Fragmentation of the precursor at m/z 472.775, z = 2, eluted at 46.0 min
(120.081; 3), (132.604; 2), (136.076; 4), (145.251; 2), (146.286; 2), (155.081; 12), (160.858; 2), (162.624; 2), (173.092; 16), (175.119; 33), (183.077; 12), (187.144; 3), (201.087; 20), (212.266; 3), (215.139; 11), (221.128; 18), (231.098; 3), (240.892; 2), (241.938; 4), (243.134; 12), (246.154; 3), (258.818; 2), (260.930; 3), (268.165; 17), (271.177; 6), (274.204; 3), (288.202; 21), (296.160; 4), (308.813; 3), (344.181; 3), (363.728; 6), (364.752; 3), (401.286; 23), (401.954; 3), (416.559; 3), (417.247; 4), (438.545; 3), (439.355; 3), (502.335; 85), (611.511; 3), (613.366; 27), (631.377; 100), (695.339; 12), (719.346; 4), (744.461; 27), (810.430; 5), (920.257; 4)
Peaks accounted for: y1 175.119 | y2 288.202 | y3 401.286 | y4 502.335 | y5 631.377 | y6 744.461 | b2 201.087 | y2-NH3 271.177 | y5-H2O 613.366 | y6-H2O 2+ 363.728 | b2-H2O 183.077 | b3-H2O 296.160 | a2 173.092 | internal TI-CO 187.144 | internal TI 215.139 | internal ET 231.098 | internal IE 243.134 | internal IET 344.181
First choice: EAIETIIR
Match confidence: 99%
Other candidates: none found
Modified residues: none
Monoisotopic mass: 943.5338 Da
Explained intensity: 76%
Bond coverage: 6 of 7
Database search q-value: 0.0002
Source protein: Protein HflK (THSYN_15670, A0A2K8U9L2)
Protein positions: 201-208
Residues the ladder does not order: E1-A2

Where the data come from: Organism: Candidatus Thiodictyon syntrophicum str. Cad16. Proteins were cut into peptides with trypsin. Instrument: Q Exactive; fragmentation: HCD.